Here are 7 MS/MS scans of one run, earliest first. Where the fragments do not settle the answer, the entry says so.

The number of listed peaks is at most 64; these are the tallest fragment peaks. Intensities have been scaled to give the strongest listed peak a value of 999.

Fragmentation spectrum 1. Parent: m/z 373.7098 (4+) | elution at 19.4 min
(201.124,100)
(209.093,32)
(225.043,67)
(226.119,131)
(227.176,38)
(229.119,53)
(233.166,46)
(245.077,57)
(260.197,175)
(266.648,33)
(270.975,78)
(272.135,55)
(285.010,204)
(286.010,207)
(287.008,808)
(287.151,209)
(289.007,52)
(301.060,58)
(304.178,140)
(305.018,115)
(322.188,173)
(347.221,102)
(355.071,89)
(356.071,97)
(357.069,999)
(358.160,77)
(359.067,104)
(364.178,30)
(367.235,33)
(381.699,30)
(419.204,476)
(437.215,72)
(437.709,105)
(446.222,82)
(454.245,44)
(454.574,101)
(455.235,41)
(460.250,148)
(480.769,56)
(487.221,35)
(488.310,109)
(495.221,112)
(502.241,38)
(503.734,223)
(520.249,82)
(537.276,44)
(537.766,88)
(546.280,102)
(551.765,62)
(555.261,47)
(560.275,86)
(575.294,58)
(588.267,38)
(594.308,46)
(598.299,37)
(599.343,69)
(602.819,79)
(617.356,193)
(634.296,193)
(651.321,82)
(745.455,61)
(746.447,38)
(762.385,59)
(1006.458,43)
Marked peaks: {"260.20": "y2", "488.31": "y4", "617.36": "y5", "745.46": "y6", "480.77": "y8++", "460.25": "y11+++", "266.65": "b4++", "560.28": "b9++", "599.34": "y5-H2O", "551.77": "b9-NH3++", "233.17": "a2"}
First choice: IFRN[Deamidated]TNKEDLLK - 70%; else IFRNTN[Deamidated]KEDLLK - 10%
Same sequence; the site is what is uncertain.
Precursor neutral mass: 1490.810 Da

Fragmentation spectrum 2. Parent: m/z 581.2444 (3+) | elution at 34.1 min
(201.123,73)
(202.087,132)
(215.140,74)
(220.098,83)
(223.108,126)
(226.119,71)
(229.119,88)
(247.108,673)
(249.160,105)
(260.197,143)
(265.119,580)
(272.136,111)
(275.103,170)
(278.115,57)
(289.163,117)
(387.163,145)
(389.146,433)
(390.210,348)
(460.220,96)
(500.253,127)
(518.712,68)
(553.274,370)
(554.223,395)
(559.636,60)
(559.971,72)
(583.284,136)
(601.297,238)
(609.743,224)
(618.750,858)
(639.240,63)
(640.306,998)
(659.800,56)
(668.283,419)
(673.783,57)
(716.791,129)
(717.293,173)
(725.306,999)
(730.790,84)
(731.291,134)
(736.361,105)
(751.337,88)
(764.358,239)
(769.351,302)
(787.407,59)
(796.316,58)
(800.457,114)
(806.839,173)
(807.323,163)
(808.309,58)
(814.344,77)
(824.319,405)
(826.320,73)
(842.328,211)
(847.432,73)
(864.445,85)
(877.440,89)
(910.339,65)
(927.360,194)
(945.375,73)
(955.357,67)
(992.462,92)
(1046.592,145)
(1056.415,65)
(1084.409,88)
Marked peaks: no ion series assigned
First choice: unidentified
Precursor neutral mass: 1740.711 Da

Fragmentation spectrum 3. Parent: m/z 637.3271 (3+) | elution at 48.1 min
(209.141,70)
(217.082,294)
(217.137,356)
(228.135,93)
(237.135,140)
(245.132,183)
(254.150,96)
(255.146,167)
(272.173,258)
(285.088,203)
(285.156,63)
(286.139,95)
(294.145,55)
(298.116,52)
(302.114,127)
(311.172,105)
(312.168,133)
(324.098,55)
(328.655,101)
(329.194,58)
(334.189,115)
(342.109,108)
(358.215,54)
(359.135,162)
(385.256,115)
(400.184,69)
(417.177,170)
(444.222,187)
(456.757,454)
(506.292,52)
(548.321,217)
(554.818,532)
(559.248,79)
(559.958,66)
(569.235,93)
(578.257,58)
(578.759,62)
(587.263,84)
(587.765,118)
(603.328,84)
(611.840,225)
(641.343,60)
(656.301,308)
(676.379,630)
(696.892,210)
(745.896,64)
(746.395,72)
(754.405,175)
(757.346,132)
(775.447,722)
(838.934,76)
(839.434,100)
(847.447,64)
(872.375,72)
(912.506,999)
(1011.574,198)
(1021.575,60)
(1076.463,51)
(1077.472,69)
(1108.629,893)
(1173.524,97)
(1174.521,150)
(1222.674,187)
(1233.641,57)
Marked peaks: {"272.17": "y2", "385.26": "y3", "548.32": "y4", "676.38": "y5", "775.45": "y6", "912.51": "y7", "456.76": "y7++", "1011.57": "y8", "506.29": "y8++", "1108.63": "y9", "554.82": "y9++", "1222.67": "y10", "611.84": "y10++", "696.89": "y12++", "754.41": "y13++", "847.45": "y14++", "217.08": "b2", "255.15": "y2-NH3", "603.33": "y10-NH3++", "745.90": "y13-NH3++", "838.93": "y14-NH3++", "209.14": "internal VH-CO", "228.14": "internal LN", "237.14": "internal VH", "285.16": "internal GLN", "286.14": "internal DGL", "302.11": "internal WD", "311.17": "internal NPV", "334.19": "internal PVH", "359.14": "internal WDG", "400.18": "internal DGLN", "746.40": "y13-NH3++ 13C", "839.43": "y14-NH3++ 13C"}
First choice: SEWDGLNPVHVQYLPR - 99%
PTMs: none
Mass error: +5.9 ppm
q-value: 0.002
Species: Galleria mellonella
Precursor neutral mass: 1908.959 Da

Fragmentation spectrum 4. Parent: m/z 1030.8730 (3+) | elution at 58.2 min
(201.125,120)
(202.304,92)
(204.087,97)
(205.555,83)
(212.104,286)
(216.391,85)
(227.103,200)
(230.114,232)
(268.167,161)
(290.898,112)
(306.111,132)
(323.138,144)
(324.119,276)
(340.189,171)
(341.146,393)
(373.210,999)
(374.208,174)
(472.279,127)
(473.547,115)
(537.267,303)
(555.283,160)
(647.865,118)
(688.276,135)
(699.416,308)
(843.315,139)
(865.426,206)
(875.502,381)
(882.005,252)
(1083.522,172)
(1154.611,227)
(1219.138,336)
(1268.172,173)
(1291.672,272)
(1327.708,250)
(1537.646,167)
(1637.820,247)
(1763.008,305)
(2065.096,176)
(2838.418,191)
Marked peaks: {"373.21": "y3", "472.28": "y4", "1154.61": "y11", "1291.67": "y12", "1268.17": "y24++", "212.10": "b2", "341.15": "b3", "555.28": "b5", "323.14": "b3-H2O", "324.12": "b3-NH3", "537.27": "b5-H2O", "340.19": "internal PEL"}
First choice: NPELTVGDVTTVNLTMLHGGIQNNVVPEK via the M+1 peak - 85%
PTMs: none
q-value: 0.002
Species: Galleria mellonella
Precursor neutral mass: 3089.597 Da (M+1 peak)

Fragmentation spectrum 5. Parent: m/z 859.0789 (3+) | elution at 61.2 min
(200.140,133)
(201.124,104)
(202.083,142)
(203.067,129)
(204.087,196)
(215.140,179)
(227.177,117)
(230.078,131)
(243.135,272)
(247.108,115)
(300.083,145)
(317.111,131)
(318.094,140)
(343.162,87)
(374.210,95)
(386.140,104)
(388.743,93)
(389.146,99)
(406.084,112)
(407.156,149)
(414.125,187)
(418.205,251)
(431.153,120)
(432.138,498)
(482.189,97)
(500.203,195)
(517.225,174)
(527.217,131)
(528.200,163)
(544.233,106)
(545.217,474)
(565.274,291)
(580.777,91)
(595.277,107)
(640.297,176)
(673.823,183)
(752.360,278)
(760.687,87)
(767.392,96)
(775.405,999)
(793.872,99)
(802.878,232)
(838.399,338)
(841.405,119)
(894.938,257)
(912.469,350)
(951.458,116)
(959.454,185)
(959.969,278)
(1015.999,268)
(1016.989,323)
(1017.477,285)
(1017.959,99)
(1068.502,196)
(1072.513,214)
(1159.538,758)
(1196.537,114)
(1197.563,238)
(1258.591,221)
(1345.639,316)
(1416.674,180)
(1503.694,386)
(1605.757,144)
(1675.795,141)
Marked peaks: {"418.21": "y4", "565.27": "y5", "775.41": "y7", "912.47": "y8", "1258.59": "y11", "1345.64": "y12", "752.36": "y14++", "802.88": "y15++", "1675.80": "y16", "838.40": "y16++", "894.94": "y17++", "959.45": "y18++", "1016.00": "y19++", "203.07": "b2", "318.09": "b3", "432.14": "b4", "545.22": "b5", "1072.51": "b10", "1159.54": "b11", "1416.67": "b14", "1503.69": "b15", "793.87": "y15-H2O++", "300.08": "b3-H2O", "414.13": "b4-H2O", "527.22": "b5-H2O", "528.20": "b5-NH3", "640.30": "b6-H2O", "517.23": "a5", "202.08": "internal DN-CO", "215.14": "internal IE-CO", "227.18": "internal II", "230.08": "internal DN", "243.14": "internal IE", "317.11": "internal SDN", "343.16": "internal DNI"}
First choice: N[Deamidated]SDNIIEIATSASVSC[Carbamidomethyl]HPIFGADR - 85%; else NSDN[Deamidated]IIEIATSASVSC[Carbamidomethyl]HPIFGADR - 10%
Same sequence; the site is what is uncertain.
PTMs: deamidation on N1 and carbamidomethylation on C16
Mass error: +5.0 ppm
Precursor neutral mass: 2574.215 Da

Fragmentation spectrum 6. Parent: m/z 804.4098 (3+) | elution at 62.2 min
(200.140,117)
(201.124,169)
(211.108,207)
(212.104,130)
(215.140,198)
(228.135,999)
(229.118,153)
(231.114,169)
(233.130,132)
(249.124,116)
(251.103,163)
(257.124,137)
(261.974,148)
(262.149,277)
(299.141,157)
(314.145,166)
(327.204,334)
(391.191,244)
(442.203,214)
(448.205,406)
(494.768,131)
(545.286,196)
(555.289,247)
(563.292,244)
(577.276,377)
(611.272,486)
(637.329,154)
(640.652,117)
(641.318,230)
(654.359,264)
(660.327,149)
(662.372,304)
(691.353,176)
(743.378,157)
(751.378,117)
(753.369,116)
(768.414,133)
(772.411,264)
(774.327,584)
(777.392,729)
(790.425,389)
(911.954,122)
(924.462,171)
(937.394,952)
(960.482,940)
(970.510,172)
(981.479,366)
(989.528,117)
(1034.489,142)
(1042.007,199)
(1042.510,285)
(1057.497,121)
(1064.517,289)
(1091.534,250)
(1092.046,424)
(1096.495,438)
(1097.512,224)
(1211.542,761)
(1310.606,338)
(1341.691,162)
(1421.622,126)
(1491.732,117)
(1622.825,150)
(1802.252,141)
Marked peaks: {"262.15": "y2", "391.19": "y3", "577.28": "y4", "777.39": "y6", "924.46": "y7", "981.48": "y8", "1096.50": "y9", "1211.54": "y10", "1310.61": "y11", "228.14": "b2", "691.35": "b6", "790.43": "b7", "494.77": "b9++", "211.11": "b2-NH3", "772.41": "b7-H2O", "970.51": "b9-H2O", "200.14": "a2", "563.29": "internal PQHTV", "641.32": "internal PTLVDD"}
First choice: INPQHTVPTLVDDGFSLWESR - 50%; else INPQHTVPTIVDGDFSLWESR - 50%
The evidence is split between these peptides.
Precursor neutral mass: 2410.208 Da

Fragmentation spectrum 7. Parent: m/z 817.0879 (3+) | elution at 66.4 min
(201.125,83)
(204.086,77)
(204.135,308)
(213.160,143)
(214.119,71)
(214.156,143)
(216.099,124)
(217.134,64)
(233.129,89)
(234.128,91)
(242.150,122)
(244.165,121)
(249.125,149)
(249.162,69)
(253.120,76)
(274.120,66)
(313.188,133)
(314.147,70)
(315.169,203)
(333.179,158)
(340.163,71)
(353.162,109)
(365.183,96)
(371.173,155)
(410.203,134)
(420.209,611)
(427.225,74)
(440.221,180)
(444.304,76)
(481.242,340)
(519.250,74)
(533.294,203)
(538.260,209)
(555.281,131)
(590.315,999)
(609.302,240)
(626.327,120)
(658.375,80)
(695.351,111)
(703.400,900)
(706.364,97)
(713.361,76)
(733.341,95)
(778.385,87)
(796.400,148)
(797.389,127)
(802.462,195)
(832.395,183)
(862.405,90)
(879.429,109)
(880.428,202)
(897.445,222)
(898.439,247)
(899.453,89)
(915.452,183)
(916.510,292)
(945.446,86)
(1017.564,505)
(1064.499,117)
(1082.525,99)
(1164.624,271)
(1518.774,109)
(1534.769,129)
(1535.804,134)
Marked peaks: {"204.14": "y1", "333.18": "y2", "420.21": "y3", "533.29": "y4", "590.32": "y5", "703.40": "y6", "802.46": "y7", "916.51": "y8", "1017.56": "y9", "1164.62": "y10", "1534.77": "y13", "242.15": "b2", "313.19": "b3", "427.23": "b4", "555.28": "b6", "626.33": "b7", "713.36": "b8", "915.45": "b10", "315.17": "y2-H2O", "410.20": "b4-NH3", "481.24": "b5-NH3", "538.26": "b6-NH3", "609.30": "b7-NH3", "695.35": "b8-H2O", "796.40": "b9-H2O", "797.39": "b9-NH3", "897.45": "b10-H2O", "898.44": "b10-NH3", "1082.53": "b12-NH3", "214.16": "a2", "201.13": "internal LS", "213.16": "internal VL", "214.12": "internal NV", "216.10": "internal TN", "249.13": "internal FT", "274.12": "internal SW", "314.15": "internal ANAG", "353.16": "internal PSW-H2O", "371.17": "internal PSW"}
First choice: QLANAGASTTPSWFTNVLGLSEK[Carbamidomethyl] - 65%; else QLANAGASTTPSWFTNVLGLSE[Carbamidomethyl]K - 10%
Same sequence; the site is what is uncertain.
Precursor neutral mass: 2448.242 Da

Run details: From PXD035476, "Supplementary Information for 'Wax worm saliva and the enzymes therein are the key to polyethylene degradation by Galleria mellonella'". Derived from Galleria mellonella. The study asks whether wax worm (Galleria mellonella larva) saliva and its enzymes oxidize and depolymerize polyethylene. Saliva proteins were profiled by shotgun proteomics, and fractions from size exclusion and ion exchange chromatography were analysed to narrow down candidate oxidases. Experimental condition: material: saliva; time: larva; medium: beeswax. Proteolysis: trypsin. The data come from Q Exactive HF.